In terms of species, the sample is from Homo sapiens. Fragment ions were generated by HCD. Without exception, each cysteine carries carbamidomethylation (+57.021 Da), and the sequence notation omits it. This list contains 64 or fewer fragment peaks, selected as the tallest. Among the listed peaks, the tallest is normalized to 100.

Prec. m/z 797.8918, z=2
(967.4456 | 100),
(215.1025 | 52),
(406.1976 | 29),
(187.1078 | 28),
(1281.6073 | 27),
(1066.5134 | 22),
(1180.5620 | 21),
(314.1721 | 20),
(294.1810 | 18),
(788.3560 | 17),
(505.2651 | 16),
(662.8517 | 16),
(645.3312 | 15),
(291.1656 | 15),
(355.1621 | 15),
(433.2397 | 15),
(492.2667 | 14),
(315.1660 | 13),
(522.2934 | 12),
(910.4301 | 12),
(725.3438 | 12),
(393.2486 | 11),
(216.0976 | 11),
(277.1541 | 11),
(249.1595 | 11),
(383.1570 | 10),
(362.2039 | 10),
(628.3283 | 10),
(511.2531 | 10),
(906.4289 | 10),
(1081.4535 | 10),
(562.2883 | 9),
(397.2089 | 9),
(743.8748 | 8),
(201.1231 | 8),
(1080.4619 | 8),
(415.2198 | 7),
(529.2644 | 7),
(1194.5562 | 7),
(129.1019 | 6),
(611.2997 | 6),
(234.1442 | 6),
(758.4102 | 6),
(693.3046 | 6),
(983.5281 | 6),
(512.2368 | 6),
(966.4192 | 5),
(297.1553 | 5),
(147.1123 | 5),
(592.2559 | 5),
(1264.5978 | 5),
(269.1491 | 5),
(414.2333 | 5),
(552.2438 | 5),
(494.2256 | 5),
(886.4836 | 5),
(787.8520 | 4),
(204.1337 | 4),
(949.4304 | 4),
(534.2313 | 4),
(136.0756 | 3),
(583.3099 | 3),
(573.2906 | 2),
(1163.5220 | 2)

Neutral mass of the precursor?
Evaluating 2 × (m/z − 1.00728) gives 1593.769 Da.

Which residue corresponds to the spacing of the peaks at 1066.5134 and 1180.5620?
The difference is 114.0486, which corresponds to asparagine (N), residue mass 114.0429.

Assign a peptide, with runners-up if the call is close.
- DVVTNVGNAYEAASGK | 99%

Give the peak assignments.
{"147.1123": "y1", "204.1337": "y2", "291.1656": "y3", "362.2039": "y4", "433.2397": "y5", "562.2883": "y6", "725.3438": "y7", "910.4301": "y9", "967.4456": "y10", "1066.5134": "y11", "1180.5620": "y12", "1281.6073": "y13", "215.1025": "b2", "314.1721": "b3", "415.2198": "b4", "529.2644": "b5", "628.3283": "b6", "129.1019": "y1-H2O", "949.4304": "y10-H2O", "1163.5220": "y12-NH3", "397.2089": "b4-H2O", "511.2531": "b5-H2O", "512.2368": "b5-NH3", "611.2997": "b6-NH3", "187.1078": "a2", "201.1231": "internal-VT", "216.0976": "internal-TN", "297.1553": "internal-VTN-H2O", "315.1660": "internal-VTN", "414.2333": "internal-VVTN", "136.0756": "immonium Y"}